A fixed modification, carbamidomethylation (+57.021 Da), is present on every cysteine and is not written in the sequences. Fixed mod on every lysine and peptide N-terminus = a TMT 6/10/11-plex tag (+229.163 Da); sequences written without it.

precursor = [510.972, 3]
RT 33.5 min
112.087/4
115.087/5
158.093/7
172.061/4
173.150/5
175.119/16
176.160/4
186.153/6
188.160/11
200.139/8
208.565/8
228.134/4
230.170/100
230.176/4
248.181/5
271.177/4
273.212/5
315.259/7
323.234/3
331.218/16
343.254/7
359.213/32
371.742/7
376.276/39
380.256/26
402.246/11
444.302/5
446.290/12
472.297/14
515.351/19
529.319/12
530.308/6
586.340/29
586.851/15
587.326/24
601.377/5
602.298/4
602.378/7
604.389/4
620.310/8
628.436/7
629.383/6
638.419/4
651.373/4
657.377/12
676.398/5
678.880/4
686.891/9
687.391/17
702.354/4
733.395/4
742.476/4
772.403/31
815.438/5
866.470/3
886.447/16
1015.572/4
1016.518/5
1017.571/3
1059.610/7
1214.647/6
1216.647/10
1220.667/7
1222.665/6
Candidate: ELGGADNIRK
Match probability: 0.99
Alternative assignments: none found
Elemental formula: C60[13C]8H117N17[15N]2O20
Share of listed intensity explained: 61%
Bond coverage: 8 of 9
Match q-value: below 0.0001
Protein's organism: Homo sapiens
Order not shown by the fragments: I8-R9
Assignments: Imm-R-17 (112.087), int(NI-28) (200.139), int(NI) (228.134), intact tag (230.170), y3^2 (323.234), a1 (331.218), b1 (359.213), y4-17^2 (371.742), y1 (376.276), y4^2 (380.256), a2 (444.302), b2 (472.297), y2-17 (515.351), b3 (529.319), y8^2 (530.308), b4 (586.340), y9^2 (586.851), y3-17 (628.436), a5 (629.383), b5 (657.377), y4-17 (742.476), b6 (772.403), b7 (886.447), y8 (1059.610)

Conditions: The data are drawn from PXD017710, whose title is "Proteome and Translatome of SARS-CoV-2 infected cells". Organism: Homo sapiens. The sample: run type: fraction series; material: cells; fraction: 4. The peptides come from proteins digested with trypsin. Spectra were recorded on Q Exactive HF using HCD fragmentation.